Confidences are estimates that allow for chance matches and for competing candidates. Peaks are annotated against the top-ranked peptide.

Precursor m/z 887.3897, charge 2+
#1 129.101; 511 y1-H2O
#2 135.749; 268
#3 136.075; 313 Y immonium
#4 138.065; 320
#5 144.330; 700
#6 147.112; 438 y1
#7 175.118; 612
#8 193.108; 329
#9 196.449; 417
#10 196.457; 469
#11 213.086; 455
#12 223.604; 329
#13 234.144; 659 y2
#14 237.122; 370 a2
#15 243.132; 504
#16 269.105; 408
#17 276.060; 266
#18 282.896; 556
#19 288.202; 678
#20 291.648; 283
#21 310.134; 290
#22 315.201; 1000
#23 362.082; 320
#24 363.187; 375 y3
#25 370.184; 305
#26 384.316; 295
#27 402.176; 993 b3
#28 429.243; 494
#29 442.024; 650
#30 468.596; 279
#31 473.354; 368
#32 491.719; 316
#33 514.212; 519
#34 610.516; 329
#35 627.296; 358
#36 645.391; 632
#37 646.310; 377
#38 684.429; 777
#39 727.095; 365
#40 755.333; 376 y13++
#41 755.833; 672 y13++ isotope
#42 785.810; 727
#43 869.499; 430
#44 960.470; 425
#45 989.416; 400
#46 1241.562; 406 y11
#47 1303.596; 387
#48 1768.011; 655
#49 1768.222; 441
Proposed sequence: TYHMYNTDSINAESK
Certainty: 90%
Modified residues: none; Molecular formula: C75H112N20O28S; Theoretical neutral mass: 1772.7676 Da; Bond coverage: 6 of 14; Protein match: SLIT-ROBO Rho GTPase-activating protein 2 (SRGAP2C, A0A671UXZ9); Organism: Sparus aurata; Observed mass: 1772.765 Da

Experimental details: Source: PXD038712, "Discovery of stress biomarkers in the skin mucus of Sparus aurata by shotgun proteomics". Biological source: Sparus aurata. Experimental condition: material: skin mucus; treatment: repeated net-handling. Protease used: trypsin. The peptides were measured on Q Exactive.